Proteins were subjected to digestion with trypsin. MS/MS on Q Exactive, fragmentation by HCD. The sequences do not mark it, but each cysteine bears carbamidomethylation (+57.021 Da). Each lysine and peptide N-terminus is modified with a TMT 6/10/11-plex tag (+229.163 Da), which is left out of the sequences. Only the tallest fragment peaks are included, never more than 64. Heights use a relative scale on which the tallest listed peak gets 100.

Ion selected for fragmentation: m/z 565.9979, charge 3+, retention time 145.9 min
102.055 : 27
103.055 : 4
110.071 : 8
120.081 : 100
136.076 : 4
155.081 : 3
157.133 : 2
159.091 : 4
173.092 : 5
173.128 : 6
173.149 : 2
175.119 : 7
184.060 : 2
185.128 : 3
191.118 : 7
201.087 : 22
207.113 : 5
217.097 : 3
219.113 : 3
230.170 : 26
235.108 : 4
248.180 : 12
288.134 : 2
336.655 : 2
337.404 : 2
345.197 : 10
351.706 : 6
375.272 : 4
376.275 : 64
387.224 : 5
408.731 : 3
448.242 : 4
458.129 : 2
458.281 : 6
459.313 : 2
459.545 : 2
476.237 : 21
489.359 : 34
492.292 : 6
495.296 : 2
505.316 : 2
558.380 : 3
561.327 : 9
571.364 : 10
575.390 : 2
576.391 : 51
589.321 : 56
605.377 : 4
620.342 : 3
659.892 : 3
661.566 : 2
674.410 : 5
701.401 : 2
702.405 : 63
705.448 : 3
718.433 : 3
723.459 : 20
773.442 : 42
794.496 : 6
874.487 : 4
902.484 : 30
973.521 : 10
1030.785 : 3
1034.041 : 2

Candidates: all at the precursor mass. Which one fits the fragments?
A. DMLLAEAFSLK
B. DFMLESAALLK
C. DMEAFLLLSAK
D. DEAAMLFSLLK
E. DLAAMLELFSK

Candidate A: DMLLAEAFSLK.

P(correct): 99%
Interpreted peaks: 376.275 = y1, 489.359 = y2, 576.391 = y3, 723.459 = y4, 794.496 = y5, 345.197 = b1, 476.237 = b2, 589.321 = b3, 702.405 = b4, 773.442 = b5, 902.484 = b6, 973.521 = b7, 558.380 = y3-H2O, 705.448 = y4-H2O, 448.242 = a2, 561.327 = a3, 674.410 = a4, 874.487 = a6, 157.133 = internal LA-CO, 173.092 = internal AE-CO, 185.128 = internal LA, 191.118 = internal AF-CO, 201.087 = internal AE, 207.113 = internal FS-CO, 217.097 = internal FS-H2O, 219.113 = internal AF, 235.108 = internal FS, 102.055 = immonium E, 120.081 = immonium F, 230.170 = intact tag